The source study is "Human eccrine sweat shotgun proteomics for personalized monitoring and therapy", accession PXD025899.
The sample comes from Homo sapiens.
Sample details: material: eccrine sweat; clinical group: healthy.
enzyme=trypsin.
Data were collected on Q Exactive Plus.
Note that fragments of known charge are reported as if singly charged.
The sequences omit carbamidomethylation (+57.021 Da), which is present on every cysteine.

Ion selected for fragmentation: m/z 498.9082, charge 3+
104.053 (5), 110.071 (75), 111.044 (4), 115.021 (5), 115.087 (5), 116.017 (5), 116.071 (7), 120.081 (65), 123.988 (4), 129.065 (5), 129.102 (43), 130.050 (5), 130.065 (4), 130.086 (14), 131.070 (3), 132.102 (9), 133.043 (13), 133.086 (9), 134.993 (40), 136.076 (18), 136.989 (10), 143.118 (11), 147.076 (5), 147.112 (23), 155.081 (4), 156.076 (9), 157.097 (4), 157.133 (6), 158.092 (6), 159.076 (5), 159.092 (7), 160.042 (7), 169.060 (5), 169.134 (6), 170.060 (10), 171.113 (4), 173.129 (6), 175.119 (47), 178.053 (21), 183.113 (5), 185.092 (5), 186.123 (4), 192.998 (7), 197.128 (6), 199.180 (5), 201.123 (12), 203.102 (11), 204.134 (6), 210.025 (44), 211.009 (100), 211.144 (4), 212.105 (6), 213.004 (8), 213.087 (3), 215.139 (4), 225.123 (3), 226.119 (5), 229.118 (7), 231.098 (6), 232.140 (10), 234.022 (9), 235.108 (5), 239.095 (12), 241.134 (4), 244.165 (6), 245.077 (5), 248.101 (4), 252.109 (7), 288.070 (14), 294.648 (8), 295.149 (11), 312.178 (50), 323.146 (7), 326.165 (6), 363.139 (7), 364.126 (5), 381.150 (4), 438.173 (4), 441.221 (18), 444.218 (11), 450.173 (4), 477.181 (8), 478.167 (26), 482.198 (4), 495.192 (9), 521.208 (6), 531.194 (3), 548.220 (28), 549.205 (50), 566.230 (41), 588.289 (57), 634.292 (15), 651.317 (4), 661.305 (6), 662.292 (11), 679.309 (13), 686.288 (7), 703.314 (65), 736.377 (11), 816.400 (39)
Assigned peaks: 175.119 = y1 +R; 312.178 = y2 +H; 441.221 = y3 +E; 588.289 = y4 +F; 294.648 = y4++; 703.314 = y5 +D; 816.400 = y6 +L; 381.150 = b3 +QDH; 495.192 = b4 +N; 248.101 = b4++; 566.230 = b5 +A; 679.309 = b6 +I; 158.092 = y1-NH3; 295.149 = y2-NH3; 686.288 = y5-NH3; 363.139 = b3-H2O; 364.126 = b3-NH3; 477.181 = b4-H2O; 478.167 = b4-NH3; 239.095 = b4-H2O++; 548.220 = b5-H2O; 549.205 = b5-NH3; 661.305 = b6-H2O; 662.292 = b6-NH3; 651.317 = a6; 201.123 = int(LD-CO); 229.118 = int(LD); 252.109 = int(HN); 323.146 = int(HNA); 438.173 = int(DHNA); 110.071 = Imm-H; 120.081 = Imm-F
Likeliest peptide: QDHNAILDFEHR
ID confidence: 0.99
Modified residues: none | Calculated monoisotopic mass: 1493.7011 Da | Precursor mass error: +1.1 ppm | Backbone bonds with an ion: 9 of 11 | Species: Homo sapiens | Peptide ends: one end was not made by the enzyme | Order not fixed by the main ion series: Q1-H3